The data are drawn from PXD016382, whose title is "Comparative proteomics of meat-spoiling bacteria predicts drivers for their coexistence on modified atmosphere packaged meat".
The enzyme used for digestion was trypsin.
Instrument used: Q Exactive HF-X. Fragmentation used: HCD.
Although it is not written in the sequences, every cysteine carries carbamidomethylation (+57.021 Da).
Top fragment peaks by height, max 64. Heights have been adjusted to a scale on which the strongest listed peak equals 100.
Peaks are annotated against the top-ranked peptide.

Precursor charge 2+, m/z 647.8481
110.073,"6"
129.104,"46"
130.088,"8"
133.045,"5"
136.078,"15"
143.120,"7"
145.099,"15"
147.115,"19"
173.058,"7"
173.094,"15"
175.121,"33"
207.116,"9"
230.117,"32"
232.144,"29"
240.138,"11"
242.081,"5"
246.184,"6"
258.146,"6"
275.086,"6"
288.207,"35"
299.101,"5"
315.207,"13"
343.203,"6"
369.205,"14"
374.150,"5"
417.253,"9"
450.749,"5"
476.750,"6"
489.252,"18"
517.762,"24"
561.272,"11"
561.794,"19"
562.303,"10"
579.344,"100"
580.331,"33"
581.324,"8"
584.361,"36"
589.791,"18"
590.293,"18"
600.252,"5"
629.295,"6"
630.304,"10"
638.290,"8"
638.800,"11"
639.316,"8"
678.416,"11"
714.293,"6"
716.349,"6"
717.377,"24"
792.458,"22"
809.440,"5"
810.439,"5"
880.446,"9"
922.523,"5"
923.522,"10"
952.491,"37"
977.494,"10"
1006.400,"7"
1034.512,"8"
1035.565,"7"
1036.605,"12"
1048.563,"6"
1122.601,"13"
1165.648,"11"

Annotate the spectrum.
m/z 110.073: immonium H
m/z 133.045: immonium C(cam)
m/z 145.099: a2
m/z 173.094: b2
m/z 175.121: y1
m/z 230.117: b3
m/z 315.207: a4
m/z 343.203: b4
m/z 369.205: y3
m/z 476.750: y8^2
m/z 579.344: y5
m/z 600.252: b6-17
m/z 678.416: y6
m/z 716.349: b7
m/z 792.458: y7
m/z 952.491: y8
m/z 1122.601: y10

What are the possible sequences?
{"TAGLCNVPIGHR": 0.99}

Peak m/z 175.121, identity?
The peak at m/z 175.121 belongs to y1, i.e. the last residue (R), charge 1+.

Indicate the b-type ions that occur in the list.
b2, b3, b4 and b7.

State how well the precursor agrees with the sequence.
The deviation from the calculated m/z of 647.8379 is +15.8 ppm.